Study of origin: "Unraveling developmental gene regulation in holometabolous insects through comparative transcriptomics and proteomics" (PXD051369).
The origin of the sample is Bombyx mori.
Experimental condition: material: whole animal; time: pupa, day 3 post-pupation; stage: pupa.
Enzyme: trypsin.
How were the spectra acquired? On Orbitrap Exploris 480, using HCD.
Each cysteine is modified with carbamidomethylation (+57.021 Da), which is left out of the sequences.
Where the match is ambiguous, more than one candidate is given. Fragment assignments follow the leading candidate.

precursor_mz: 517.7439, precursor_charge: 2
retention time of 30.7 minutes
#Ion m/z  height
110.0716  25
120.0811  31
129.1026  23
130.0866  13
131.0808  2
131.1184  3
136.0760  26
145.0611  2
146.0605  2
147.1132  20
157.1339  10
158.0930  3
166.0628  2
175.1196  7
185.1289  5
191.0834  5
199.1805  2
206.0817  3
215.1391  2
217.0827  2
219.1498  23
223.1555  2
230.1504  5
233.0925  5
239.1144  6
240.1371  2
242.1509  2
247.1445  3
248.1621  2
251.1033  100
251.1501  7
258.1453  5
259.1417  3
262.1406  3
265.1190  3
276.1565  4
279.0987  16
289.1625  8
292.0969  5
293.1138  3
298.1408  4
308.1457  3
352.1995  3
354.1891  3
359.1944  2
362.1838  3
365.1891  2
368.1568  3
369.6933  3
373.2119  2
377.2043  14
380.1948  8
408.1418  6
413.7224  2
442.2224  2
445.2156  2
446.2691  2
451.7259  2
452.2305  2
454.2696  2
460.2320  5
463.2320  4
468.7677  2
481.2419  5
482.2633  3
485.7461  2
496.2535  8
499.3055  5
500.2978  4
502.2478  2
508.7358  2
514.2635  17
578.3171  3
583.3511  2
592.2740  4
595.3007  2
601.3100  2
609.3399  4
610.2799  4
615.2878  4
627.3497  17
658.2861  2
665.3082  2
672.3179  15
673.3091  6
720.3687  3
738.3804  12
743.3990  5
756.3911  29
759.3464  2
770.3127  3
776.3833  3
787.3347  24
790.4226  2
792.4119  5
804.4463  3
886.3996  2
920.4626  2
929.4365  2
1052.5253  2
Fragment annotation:
- y1 +K, 147.1132
- y2 +E, 276.1565
- y3 +T, 377.2043
- y4 +H, 514.2635
- y5 +L, 627.3497
- y6 +E, 756.3911
- y7++ +Y, 460.2320
- b2 +DY, 279.0987
- b3 +E, 408.1418
- b5 +LH, 658.2861
- y1-H2O, 129.1026
- y1-NH3, 130.0866
- y2-H2O, 258.1453
- y3-H2O, 359.1944
- y4-H2O, 496.2535
- y5-H2O, 609.3399
- y6-H2O, 738.3804
- y6-H2O++, 369.6933
- a2, 251.1033
- parent-H2O++, 508.7358
- int(LH-CO), 223.1555
- int(HT), 239.1144
- int(LH), 251.1501
- int(YE-CO), 265.1190
- int(YE), 293.1138
- int(LHT), 352.1995
- int(ELH-H2O), 362.1838
- int(HTE), 368.1568
- int(ELH), 380.1948
- int(ELHT), 481.2419
- imm H, 110.0716
- imm Y, 136.0760
Best hit: DYELHTEK, probability 0.99
Calculated monoisotopic mass: 1033.4716 Da | Precursor error: +1.6 ppm | Bonds covered: 7 of 7 | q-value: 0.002 | Residues the ladder does not order: none